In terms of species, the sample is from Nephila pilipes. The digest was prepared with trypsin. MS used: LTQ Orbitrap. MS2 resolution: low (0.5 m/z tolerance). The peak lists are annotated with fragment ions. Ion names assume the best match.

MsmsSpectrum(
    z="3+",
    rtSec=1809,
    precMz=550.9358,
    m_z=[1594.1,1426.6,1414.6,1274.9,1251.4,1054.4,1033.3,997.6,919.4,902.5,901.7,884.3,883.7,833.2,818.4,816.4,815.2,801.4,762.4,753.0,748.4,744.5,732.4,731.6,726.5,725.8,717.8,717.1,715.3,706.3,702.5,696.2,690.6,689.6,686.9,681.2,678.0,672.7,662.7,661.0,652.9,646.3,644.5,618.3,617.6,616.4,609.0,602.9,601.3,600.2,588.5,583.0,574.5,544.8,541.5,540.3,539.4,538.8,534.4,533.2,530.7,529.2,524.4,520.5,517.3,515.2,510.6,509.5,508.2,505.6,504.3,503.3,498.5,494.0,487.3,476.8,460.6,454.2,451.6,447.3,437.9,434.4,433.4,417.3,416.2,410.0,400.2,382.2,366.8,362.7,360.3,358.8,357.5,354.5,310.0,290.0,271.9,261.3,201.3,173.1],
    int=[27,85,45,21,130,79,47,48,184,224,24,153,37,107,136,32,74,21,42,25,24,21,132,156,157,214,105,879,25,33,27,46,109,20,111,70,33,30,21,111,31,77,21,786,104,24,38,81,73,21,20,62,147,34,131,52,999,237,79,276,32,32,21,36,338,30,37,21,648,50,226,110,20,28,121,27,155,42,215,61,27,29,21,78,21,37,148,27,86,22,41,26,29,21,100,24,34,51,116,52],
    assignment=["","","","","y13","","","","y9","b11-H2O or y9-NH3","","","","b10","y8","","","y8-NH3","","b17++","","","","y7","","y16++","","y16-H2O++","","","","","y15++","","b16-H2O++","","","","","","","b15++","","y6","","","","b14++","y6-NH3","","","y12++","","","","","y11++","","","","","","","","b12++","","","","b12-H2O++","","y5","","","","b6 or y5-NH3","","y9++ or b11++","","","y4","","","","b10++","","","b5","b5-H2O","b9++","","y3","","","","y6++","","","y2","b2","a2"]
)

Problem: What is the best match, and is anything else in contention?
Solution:
* AEAGASSSATSINGSVNK	very high

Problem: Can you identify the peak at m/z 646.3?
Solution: The ion b15++ accounts for m/z 646.3: the first 15 residues (AEAGASSSATSINGS), charge 2+.

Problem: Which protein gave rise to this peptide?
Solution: Uncharacterized protein (NPIL_72661, A0A8X6MMH5), residues 519 to 536.

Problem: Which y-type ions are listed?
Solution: y2, y3, y4, y5, y6, y7, y8, y9, y11, y12, y13, y15 and y16.

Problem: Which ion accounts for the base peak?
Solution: m/z 539.4 is assigned as y11++, that is, the last 11 residues (SATSINGSVNK), charge 2+.